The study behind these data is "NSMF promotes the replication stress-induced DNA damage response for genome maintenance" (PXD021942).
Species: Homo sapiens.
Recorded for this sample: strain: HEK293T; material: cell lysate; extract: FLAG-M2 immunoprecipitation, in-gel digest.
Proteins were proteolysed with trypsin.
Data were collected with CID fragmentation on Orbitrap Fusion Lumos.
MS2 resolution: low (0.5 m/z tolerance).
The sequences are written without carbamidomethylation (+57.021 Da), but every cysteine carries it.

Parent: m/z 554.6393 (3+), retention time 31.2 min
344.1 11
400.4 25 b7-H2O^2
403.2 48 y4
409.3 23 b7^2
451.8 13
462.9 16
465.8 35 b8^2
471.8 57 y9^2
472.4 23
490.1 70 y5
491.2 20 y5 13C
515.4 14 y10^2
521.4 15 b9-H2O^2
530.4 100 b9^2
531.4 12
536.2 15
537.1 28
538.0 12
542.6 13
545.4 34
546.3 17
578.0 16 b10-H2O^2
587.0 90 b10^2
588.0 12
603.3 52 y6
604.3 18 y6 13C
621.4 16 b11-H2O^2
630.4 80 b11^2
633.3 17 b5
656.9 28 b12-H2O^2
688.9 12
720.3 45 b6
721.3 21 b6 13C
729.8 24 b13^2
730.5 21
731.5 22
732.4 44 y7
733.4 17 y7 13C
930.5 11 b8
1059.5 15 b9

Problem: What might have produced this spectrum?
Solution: RVTFESPLELSAQGK (90%)

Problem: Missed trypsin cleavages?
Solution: The enzyme failed to cut after R1, giving a count of 1.

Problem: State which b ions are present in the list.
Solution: b5, b6, b7, b8, b9, b10, b11 and b13.